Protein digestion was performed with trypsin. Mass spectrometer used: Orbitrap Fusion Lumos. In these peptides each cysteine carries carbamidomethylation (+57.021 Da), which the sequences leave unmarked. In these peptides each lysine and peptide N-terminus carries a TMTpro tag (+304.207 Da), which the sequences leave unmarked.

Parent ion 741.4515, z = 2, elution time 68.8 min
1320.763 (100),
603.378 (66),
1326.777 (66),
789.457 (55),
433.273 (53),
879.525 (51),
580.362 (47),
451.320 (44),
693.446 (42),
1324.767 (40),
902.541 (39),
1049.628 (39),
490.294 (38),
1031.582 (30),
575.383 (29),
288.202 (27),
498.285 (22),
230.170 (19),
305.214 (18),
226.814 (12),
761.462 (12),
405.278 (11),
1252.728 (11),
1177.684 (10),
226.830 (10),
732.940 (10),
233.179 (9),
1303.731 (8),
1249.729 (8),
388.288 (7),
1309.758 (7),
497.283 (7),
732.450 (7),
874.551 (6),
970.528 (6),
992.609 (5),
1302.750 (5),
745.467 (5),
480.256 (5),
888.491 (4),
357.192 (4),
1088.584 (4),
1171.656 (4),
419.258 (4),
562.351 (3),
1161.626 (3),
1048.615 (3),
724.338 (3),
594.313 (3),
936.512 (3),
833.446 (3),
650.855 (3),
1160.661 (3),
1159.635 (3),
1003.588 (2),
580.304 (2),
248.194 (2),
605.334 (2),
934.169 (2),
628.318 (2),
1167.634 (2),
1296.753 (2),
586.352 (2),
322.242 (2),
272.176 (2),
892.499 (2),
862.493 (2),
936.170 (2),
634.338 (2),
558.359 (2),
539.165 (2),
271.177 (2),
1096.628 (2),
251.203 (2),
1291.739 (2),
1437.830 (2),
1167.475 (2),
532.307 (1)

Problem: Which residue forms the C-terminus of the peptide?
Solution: Lysine, symbol K.

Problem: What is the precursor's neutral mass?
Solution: 1480.888 Da, i.e. (m/z − 1.00728) × 2.

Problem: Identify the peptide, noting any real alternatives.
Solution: QGIWIEK (0.99)

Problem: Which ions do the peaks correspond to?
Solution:
305.214	tag ion
357.192	GIW internal
405.278	a1
433.273	b1
451.320	y1
490.294	b2
562.351	y2-H2O
575.383	a3
580.362	y2
586.352	b3-NH3
603.378	b3
693.446	y3
732.450	precursor-H2O++
732.940	precursor-NH3++
761.462	a4
789.457	b4
862.493	y4-NH3
874.551	a5
879.525	y4
902.541	b5
992.609	y5
1003.588	a6
1031.582	b6
1049.628	y6

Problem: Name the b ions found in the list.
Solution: b1, b2, b3, b4, b5 and b6.

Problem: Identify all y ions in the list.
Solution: y1, y2, y3, y4, y5 and y6.